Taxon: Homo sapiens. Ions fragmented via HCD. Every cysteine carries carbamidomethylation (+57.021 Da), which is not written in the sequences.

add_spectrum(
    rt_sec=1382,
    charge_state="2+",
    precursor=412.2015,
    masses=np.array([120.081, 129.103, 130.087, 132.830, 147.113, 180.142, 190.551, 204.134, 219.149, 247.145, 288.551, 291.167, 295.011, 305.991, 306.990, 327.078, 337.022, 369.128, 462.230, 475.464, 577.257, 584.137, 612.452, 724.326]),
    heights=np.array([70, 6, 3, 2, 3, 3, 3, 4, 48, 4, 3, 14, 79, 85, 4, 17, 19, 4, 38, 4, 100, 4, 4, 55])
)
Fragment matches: 147.113 = y1 +K, 204.134 = y2 +G, 291.167 = y3 +S, 462.230 = y5 +GN, 577.257 = y6 +D, 724.326 = y7 +F, 247.145 = b2 +VF, 129.103 = y1-H2O, 130.087 = y1-NH3, 219.149 = a2, 120.081 = Imm-F
ID: VFDGNSGK 0.99
Modifications: none | Chemical formula: C35H54N10O13 | Mass error: +1.5 ppm | Bonds covered: 6 of 7 | Protein: DNA damage-binding protein 2 (DDB2, Q92466) | Protein positions: 374-381 | Taxon: Homo sapiens